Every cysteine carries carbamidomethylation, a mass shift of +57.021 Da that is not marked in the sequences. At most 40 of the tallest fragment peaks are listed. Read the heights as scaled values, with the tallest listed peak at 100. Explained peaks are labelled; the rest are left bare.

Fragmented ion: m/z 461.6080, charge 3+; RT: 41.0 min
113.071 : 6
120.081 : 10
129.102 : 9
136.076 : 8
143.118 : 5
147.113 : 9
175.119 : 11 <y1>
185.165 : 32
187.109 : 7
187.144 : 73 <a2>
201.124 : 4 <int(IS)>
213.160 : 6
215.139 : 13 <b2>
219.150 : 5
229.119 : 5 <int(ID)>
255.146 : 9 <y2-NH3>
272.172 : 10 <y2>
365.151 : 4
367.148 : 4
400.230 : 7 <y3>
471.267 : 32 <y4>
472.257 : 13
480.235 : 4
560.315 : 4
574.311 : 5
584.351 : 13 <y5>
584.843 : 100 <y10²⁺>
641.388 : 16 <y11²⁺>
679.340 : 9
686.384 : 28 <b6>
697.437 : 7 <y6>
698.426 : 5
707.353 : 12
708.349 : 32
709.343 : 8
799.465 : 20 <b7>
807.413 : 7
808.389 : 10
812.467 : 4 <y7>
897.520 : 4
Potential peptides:
#1 TISRIDLLAQPR [99%]
Monoisotopic mass: 1381.8041 Da; Mass error: -1.4 ppm; Cleavages seen: 9 of 11; From protein: Centrosomal protein of 170 kDa (Cep170, Q6A065); Taxon: Mus musculus

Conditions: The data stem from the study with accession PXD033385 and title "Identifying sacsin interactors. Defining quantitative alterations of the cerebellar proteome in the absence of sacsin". Species in the dataset: Homo sapiens and Mus musculus. Recorded for this sample: strain: C57BL/6; material: cerebellum; genotype: Sacs knockout; extract: whole tissue lysate (8 M urea); method: Orbitrap Exploris 480. Peptides were generated by digestion with trypsin. Fragmentation mode: HCD.